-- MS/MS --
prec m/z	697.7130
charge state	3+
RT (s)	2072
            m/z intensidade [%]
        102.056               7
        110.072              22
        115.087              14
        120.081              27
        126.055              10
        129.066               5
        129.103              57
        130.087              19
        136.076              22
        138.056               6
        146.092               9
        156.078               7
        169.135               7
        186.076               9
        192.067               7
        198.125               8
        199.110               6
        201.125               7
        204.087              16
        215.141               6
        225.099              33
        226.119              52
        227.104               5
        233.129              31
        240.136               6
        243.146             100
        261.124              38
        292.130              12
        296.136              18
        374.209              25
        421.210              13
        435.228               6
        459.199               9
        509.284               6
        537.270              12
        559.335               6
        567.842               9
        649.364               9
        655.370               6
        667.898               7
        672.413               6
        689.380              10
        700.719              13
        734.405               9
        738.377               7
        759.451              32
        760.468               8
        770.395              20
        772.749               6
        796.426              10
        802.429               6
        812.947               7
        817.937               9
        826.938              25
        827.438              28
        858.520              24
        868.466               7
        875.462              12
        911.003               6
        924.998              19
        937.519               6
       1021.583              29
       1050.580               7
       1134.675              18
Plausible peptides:
  SHAYSKKPPVTIDDLPVPQ-(amid)	0.99
Modified residues: amidation on the C-terminus; Chemical formula: C95H151N25O28; Monoisotopic mass: 2090.1160 Da; Precursor mass error: +0.5 ppm; Share of listed intensity explained: 41%; Cleavages seen: 10 of 18; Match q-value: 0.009; Protein's organism: Diaphorina citri; Precursor neutral mass: 2090.117 Da; Order not shown by the fragments: S1-H2, S5-K7, P8-I12
Marked peaks: imm H (110.072), y1-NH3 (129.066), imm Y (136.076), y1 (146.092), b2 (225.099), y2-NH3 (226.119), y2 (243.146), b3 (296.136), b4 (459.199), y6-H2O (649.364), b12++ (655.370), b14++ (770.395), b7 (802.429), b15-H2O++ (817.937), b15++ (826.938), b15++ M+1 (827.438), b16++ (875.462), b17++ (924.998)

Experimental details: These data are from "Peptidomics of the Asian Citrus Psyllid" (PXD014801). Sample species: Diaphorina citri. There was no protease digestion in this experiment. MS instrument: Orbitrap Fusion Lumos.